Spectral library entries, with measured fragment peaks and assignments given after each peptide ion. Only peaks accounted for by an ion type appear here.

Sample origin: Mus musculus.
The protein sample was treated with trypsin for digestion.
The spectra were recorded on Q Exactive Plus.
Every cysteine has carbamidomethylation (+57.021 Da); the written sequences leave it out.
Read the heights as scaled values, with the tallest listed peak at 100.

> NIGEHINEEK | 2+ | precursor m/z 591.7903
84.045  14 immonium E-H2O
84.081  48 immonium K-NH3
86.097  62 immonium L/I
87.056  8 a1
102.055  18 immonium E
110.071  23 immonium H
129.102  62 y1-H2O
130.086  18 y1-NH3
147.112  48 y1
200.139  100 a2
228.134  20 b2
258.144  21 y2-H2O
276.155  10 y2
324.128  17 GEH internal
385.196  14 y6(2+)
437.214  10 IGEH internal
519.237  18 y4
534.771  13 y9(2+)
551.256  9 b5
632.328  16 y5
769.385  17 y6
955.445  41 y8
Certainty: 0.99

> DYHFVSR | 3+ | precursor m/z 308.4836
72.081  100 immonium V
88.040  21 a1
110.071  22 immonium H
112.087  3 immonium R-NH3
120.081  17 immonium F
136.076  7 immonium Y
158.092  5 y1-NH3
175.119  24 y1
245.123  6 y2-NH3
251.103  4 a2
257.139  3 HF-CO internal
262.151  48 y2
273.132  4 YH-CO internal
285.135  4 HF internal
301.129  6 YH internal
323.176  17 y5(2+)
361.219  9 y3
398.145  2 b3-H2O
416.158  3 b3
508.287  17 y4
Certainty: 0.99

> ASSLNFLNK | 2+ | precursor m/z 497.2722
84.081  24 immonium K-NH3
86.097  100 immonium L/I
87.056  8 immonium N
120.081  32 immonium F
129.102  35 y1-H2O
130.086  15 y1-NH3
131.081  22 a2
147.113  23 y1
159.076  20 b2
228.097  9 b3-H2O
244.129  4 y2-NH3
261.155  24 y2
297.155  3 SLN-H2O internal
315.165  3 SLN internal
374.239  7 y3
375.201  10 LNF internal
462.233  7 SLNF internal
521.308  11 y4
635.350  22 y5
748.429  8 y6
835.471  17 y7
922.488  3 y8
Certainty: 0.99

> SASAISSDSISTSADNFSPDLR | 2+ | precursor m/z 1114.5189
246.108  18 b3
288.202  77 y2
299.134  65 b4-H2O
317.145  47 b4
402.234  20 a5
412.219  7 b5-H2O
430.228  28 b5
499.247  7 b6-H2O
500.284  34 y4
587.315  31 y5
701.301  6 b8-H2O
788.338  8 b9-H2O
848.426  25 y7
963.442  20 y8
1034.483  10 y9
1035.485  17 y20(2+)
1106.013  6 prec-NH3(2+)
1121.519  28 y10
1122.530  37 y10 13C
1222.566  26 y11
1309.597  64 y12
1310.600  100 y12 13C
1422.688  6 y13
1509.705  18 y14
1624.729  7 y15
1711.798  7 y16
1781.798  9 y17-NH3
1798.795  27 y17
Certainty: 0.99

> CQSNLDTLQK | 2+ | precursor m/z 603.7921
84.045  26 immonium Q-NH3
84.081  22 immonium K-NH3
86.097  100 immonium L/I
101.071  17 immonium Q
129.102  44 y1-H2O
130.086  17 y1-NH3
133.043  42 a1
147.112  31 y1
257.159  14 y2-H2O
258.144  21 y2-NH3
272.069  13 b2-NH3
275.170  16 y2
289.096  24 b2
343.198  6 TLQ internal
376.127  11 b3
388.255  14 y3
489.303  19 y4
717.411  13 y6
831.452  12 y7
918.485  34 y8
1029.512  5 y9-NH3
Certainty: 0.99